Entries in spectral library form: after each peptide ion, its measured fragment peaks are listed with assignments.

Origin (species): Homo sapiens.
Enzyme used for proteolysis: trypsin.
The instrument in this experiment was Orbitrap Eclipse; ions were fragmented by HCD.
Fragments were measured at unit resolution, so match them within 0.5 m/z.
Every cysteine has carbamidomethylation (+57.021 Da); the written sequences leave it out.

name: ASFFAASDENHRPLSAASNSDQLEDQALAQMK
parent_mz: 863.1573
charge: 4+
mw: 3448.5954
mz: [120.07, 131.18, 147.15, 244.08, 278.31, 288.21, 306.15, 386.12, 388.25, 389.24, 406.08, 407.38, 426.33, 453.26, 460.21, 464.25, 477.31, 478.23, 499.31, 590.35, 591.45, 596.18, 657.50, 661.37, 664.27, 688.95, 700.62, 716.05, 716.87, 720.08, 725.96, 757.35, 761.48, 772.40, 790.53, 791.50, 797.50, 808.57, 818.84, 826.87, 832.63, 842.22, 860.79, 870.48, 886.92, 887.78, 888.55, 889.35, 890.96, 904.54, 905.49, 922.07, 926.74, 931.10, 936.59, 943.50, 954.77, 955.57, 973.51, 977.68, 984.93, 987.90, 991.69, 999.73, 1006.22, 1015.48, 1016.55, 1017.79, 1022.41, 1031.78, 1033.55, 1034.51, 1035.44, 1052.38, 1068.63, 1074.35, 1079.85, 1080.93, 1081.84, 1085.15, 1088.51, 1089.39, 1104.76, 1111.88, 1131.25, 1138.69, 1139.47, 1143.97, 1145.00, 1146.58, 1147.55, 1152.76, 1153.62, 1161.17, 1172.12, 1175.23, 1179.80, 1209.40, 1273.87, 1333.73]
RelativeIntensity: [458, 138, 130, 192, 194, 159, 127, 129, 116, 309, 197, 138, 211, 188, 192, 120, 609, 195, 117, 454, 319, 116, 120, 675, 110, 259, 145, 384, 145, 199, 524, 159, 145, 175, 114, 176, 134, 176, 120, 154, 196, 126, 212, 342, 251, 118, 134, 255, 219, 837, 282, 130, 125, 192, 184, 175, 518, 112, 140, 114, 236, 473, 129, 147, 140, 146, 111, 205, 200, 206, 850, 464, 357, 144, 157, 181, 130, 264, 141, 114, 834, 460, 185, 124, 162, 227, 162, 137, 182, 361, 189, 999, 594, 207, 133, 117, 238, 157, 290, 143]
assignment: ["immonium F", null, "y1", null, "y2 or a3", "b3-H2O", "b3", null, "y3-H2O", "y3-NH3", null, null, null, "b4", "y4-NH3", null, "y4", "y4 M+1", null, "y5", null, null, null, "y6", null, null, null, "b13 2+", null, null, null, null, null, "y7-NH3 or b14 2+", null, null, null, null, null, null, null, null, null, null, "b17 2+", null, null, null, null, "y8", "y8 M+1", null, null, null, null, null, null, null, null, null, null, "b19 2+", null, null, null, "y9-H2O or b29 3+", null, null, null, null, "y9", "y9 M+1", null, null, null, null, null, null, null, null, "b21 2+", null, null, null, null, null, null, null, null, "y10", "y10 M+1", "b22 2+", null, null, null, null, null, null, "b24 2+", null]
Chance of being right: 99%